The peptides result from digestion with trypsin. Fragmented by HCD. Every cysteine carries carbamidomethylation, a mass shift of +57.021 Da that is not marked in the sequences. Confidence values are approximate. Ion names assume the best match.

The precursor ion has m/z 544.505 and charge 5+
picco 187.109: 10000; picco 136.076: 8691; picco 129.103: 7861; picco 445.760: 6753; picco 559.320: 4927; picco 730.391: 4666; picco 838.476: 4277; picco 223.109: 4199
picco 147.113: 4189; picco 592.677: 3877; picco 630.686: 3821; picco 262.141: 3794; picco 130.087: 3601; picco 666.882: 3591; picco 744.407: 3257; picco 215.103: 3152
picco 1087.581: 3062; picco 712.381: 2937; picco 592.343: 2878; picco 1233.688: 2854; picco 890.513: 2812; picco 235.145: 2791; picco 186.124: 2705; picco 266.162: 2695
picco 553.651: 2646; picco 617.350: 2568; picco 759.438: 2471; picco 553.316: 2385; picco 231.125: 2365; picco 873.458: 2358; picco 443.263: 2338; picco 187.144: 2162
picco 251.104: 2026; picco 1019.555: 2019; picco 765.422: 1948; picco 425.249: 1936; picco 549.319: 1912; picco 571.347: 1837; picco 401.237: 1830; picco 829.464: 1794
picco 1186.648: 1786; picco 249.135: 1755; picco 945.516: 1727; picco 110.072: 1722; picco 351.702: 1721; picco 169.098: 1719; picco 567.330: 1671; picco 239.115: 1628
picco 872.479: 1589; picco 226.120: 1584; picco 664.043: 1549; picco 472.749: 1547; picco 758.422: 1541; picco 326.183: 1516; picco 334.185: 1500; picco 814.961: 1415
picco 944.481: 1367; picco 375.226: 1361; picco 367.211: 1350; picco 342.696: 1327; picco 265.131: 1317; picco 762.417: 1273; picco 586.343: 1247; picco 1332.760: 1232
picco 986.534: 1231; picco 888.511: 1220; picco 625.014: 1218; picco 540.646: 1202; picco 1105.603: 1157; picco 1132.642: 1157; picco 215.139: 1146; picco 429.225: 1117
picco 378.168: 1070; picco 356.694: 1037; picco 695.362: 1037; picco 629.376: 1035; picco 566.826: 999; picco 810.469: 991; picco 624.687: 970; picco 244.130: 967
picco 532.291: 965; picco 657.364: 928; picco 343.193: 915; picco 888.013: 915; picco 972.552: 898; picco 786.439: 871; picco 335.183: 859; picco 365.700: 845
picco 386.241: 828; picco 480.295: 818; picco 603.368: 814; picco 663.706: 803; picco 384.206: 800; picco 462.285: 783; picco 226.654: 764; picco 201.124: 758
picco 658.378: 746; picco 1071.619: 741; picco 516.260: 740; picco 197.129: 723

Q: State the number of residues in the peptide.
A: A total of 24 residues.

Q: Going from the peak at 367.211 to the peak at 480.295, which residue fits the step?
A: Gap: 113.084 | Match: leucine or isoleucine (L/I) | Residue mass: 113.084

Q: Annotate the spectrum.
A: 147.113 -> y1 +K, 262.141 -> y2 +D, 375.226 -> y3 +I, 571.347 -> y5 +PV, 890.513 -> y7 +YR, 445.760 -> y7²⁺, 1019.555 -> y8 +E, 1132.642 -> y9 +L, 566.826 -> y9²⁺, 1233.688 -> y10 +T, 617.350 -> y10²⁺, 1332.760 -> y11 +V, 666.882 -> y11²⁺, 759.438 -> y13²⁺ +GK, 838.476 -> y15²⁺ +GT, 559.320 -> y15³⁺, 888.013 -> y16²⁺ +V, 592.343 -> y16³⁺, 945.516 -> y17²⁺ +D, 630.686 -> y17³⁺, 663.706 -> y18³⁺ +V, 266.162 -> b2 +KH, 367.211 -> b3 +T, 480.295 -> b4 +L, 567.330 -> b5 +S, 730.391 -> b6 +Y, 365.700 -> b6²⁺, 829.464 -> b7 +V, 944.481 -> b8 +D, 472.749 -> b8²⁺, 129.103 -> y1-H2O, 130.087 -> y1-NH3, 244.130 -> y2-H2O, 249.135 -> b2-NH3, 462.285 -> b4-H2O, 549.319 -> b5-H2O, 712.381 -> b6-H2O, 356.694 -> b6-H2O²⁺, 186.124 -> internal-GK, 187.109 -> internal-VD-CO, 187.144 -> internal-TL-CO, 197.129 -> internal-PV, 201.124 -> internal-LS, 215.103 -> internal-VD, 215.139 -> internal-TL, 223.109 -> internal-SY-CO, 239.115 -> internal-HT, 251.104 -> internal-SY, 378.168 -> internal-YVD, 386.241 -> internal-TGKV, 110.072 -> imm(H), 136.076 -> imm(Y), 592.677 -> y16³⁺ M+1, 664.043 -> y18³⁺ M+1, 888.511 -> y16²⁺ M+1

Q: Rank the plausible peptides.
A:
* KHTLSYVDVGTGKVTLEYRPVIDK (high)

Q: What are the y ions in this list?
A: y1, y2, y3, y5, y7, y8, y9, y10, y11, y13, y15, y16, y17 and y18.

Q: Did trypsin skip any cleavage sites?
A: The missed-cleavage count is 2, with no cut after K1 and K13.